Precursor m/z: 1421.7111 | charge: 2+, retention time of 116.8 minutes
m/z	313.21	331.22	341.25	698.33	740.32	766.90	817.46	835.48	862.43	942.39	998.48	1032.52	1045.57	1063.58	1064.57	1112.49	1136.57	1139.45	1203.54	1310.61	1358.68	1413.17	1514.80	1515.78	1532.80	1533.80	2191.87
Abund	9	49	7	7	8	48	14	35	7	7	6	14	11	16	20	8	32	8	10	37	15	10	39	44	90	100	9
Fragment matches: 1533.80 y(13)+ isotope; 1532.80 y(13)+; 331.22 y(2)+; 766.90 y(13)++; 1515.78 y(13)-NH3+; 1514.80 y(13)-H2O+; 1310.61 b(13)+; 835.48 y(6)+; 1136.57 y(20)++; 1064.57 y(8)+ isotope; 1063.58 y(8)+; 817.46 y(6)-H2O+; 1032.52 b(11)+; 1045.57 y(8)-H2O+; 313.21 y(2)-H2O+; 862.43 b(9)+
Peptide: VVGISDAYGGLYDPSGLDIDYLLDRR
Probability correct: 90%
Elemental formula: C127H196N32O42; Monoisotopic mass: 2841.4185 Da; Share of listed intensity explained: 85%; Backbone bonds with an ion: 7 of 25; Taxon: Bacillus atrophaeus; Observed mass: 2841.408 Da; Stretches of unproven order: V1-D6, A7-G9, G10-L11, Y12-D13, P14-D18, I19-D20, Y21-D24

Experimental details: Organism: Bacillus atrophaeus ATCC 9372. Experimental condition: strain: ATCC 9372; material: spores; extract: SDS-PAGE single band, trypsin digest. Proteolysis was carried out with trypsin. MS/MS acquired on Q Exactive HF.